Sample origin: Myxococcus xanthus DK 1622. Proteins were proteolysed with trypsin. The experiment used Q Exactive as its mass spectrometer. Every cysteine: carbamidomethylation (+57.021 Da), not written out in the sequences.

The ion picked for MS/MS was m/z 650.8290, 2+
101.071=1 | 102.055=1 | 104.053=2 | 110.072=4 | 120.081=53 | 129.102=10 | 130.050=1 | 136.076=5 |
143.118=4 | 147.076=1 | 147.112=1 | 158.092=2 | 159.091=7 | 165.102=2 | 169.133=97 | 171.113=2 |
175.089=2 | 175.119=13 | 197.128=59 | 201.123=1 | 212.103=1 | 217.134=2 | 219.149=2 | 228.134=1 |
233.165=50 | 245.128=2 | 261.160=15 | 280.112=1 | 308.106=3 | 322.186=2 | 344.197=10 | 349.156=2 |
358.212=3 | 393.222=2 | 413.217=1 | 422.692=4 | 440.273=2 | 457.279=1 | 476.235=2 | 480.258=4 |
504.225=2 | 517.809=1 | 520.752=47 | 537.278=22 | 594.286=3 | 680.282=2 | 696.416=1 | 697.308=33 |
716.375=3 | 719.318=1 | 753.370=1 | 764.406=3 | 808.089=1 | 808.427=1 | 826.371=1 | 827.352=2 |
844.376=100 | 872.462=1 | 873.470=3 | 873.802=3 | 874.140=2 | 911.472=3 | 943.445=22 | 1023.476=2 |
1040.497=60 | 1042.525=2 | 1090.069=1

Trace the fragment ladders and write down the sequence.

Precursor at m/z 650.8290 and 2+, hence neutral mass 1299.643 Da.

y series, read from the C-terminus, starting from water plus a proton (19.018):
y1 175.119: +156.101 = R
y2 322.186: +147.067 = F
y3 393.222: +71.036 = A
y4 480.258: +87.036 = S
y5 537.278: +57.020 = G
y6 697.308: +160.030 = C(+57.02)
y7 844.376: +147.068 = F
y8 943.445: +99.069 = V
y9 1040.497: +97.052 = P
The last y ion falls 260.15 short of MH+, which corresponds to possibly F + L/I

b series, reading in from the N-terminus, initial value a proton (1.007):
b2 261.160: +260.153 = possibly F + L/I
b3 358.212: +97.052 = P
b4 457.279: +99.067 = V

Sequence with mass gaps: {260.153}PVFCGSAFR.

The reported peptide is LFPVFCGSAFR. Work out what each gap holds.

260.153 Da is LF, whose residues add up to 260.152.
The peptide's calculated mass is 1299.643 Da.

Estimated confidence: 99%
Fragment matches: 120.081: imm. F; 158.092: y1-NH3; 169.133: int. PV-CO; 175.119: y1; 197.128: int. PV; 217.134: int. FP-CO; 233.165: a2; 245.128: int. FP; 261.160: b2; 280.112: int. FC-CO; 308.106: int. FC; 322.186: y2; 344.197: int. FPV; 349.156: y6(2+); 358.212: b3; 393.222: y3; 422.692: y7(2+); 457.279: b4; 480.258: y4; 504.225: int. PVFC; 520.752: y9(2+); 537.278: y5; 594.286: y10(2+); 680.282: y6-NH3; 697.308: y6; 826.371: y7-H2O; 827.352: y7-NH3; 844.376: y7; 943.445: y8; 1023.476: y9-NH3; 1040.497: y9